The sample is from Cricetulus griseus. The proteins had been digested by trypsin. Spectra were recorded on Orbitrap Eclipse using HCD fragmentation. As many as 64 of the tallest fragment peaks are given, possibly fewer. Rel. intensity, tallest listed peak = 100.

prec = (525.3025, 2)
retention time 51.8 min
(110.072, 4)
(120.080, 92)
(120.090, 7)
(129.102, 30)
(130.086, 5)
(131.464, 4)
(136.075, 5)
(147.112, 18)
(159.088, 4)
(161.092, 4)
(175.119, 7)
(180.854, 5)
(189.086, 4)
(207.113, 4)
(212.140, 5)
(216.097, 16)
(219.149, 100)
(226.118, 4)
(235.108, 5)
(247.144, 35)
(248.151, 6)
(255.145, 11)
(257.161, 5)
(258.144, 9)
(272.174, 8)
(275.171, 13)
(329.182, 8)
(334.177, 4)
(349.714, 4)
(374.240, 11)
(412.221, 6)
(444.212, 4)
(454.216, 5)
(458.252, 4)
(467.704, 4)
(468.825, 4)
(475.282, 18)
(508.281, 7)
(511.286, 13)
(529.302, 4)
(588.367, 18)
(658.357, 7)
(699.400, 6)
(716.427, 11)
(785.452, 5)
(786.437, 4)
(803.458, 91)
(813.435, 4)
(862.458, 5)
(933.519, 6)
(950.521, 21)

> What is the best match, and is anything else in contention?
VFSQITVQK, almost certain, 99%

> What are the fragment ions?
120.08 = immonium F, 129.10 = y1-H2O, 130.09 = y1-NH3, 147.11 = y1, 207.11 = int. FS-CO, 216.10 = int. SQ, 219.15 = a2, 235.11 = int. FS, 247.14 = b2, 257.16 = y2-H2O, 258.14 = y2-NH3, 275.17 = y2, 329.18 = int. SQI, 334.18 = b3, 349.71 = y6-H2O++, 374.24 = y3, 458.25 = y4-NH3, 475.28 = y4, 588.37 = y5, 658.36 = b6-H2O, 699.40 = y6-NH3, 716.43 = y6, 785.45 = y7-H2O, 786.44 = y7-NH3, 803.46 = y7, 950.52 = y8

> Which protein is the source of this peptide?
Epidermal growth factor receptor kinase substrate 8 (H671_8g19417, A0A061I028), residues 774 to 782; number of other genes with the same peptide: 1.

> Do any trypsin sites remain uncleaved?
Missed cleavages: none.

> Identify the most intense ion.
m/z 219.149 corresponds to a2, i.e. the first 2 residues (VF), charge 1+, minus CO.

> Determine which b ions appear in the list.
b2 and b3.